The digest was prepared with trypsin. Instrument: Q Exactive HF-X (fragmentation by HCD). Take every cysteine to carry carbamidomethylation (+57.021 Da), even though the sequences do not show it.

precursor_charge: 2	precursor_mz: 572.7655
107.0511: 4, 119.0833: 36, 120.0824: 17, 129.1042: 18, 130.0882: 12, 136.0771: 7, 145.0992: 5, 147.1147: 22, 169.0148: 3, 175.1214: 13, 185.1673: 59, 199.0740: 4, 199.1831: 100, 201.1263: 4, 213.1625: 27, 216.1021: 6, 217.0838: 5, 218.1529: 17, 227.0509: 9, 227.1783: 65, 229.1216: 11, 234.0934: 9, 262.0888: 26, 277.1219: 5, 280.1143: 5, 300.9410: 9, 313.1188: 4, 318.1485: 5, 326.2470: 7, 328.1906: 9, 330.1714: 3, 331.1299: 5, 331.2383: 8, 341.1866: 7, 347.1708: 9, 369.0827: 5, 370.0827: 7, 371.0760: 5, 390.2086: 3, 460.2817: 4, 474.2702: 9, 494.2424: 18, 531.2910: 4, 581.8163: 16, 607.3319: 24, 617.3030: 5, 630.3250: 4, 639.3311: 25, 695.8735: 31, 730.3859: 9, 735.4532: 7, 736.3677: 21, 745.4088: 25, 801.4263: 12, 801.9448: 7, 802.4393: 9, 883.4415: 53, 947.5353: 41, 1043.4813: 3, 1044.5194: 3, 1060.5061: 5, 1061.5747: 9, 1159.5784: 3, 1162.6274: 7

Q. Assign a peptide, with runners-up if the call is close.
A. TCFELFGDR (prob. 99%)

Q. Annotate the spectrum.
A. immonium F = 120.0824 | y1 = 175.1214 | a2 = 234.0934 | b2 = 262.0888 | y3 = 347.1708 | internal-FEL = 390.2086 | y4 = 494.2424 | y5 = 607.3319 | y6 = 736.3677 | y7 = 883.4415 | y8 = 1043.4813
Likely also present: ILVIDTNPDKFELAK (3+), giving y1 = 147.1147 | y2 = 218.1529 | b2 = 227.1783 | b3 = 326.2470 | y3 = 331.2383 | y4 = 460.2817 | y6 = 735.4532 | y8 = 947.5353 | y9 = 1061.5747 | y10 = 1162.6274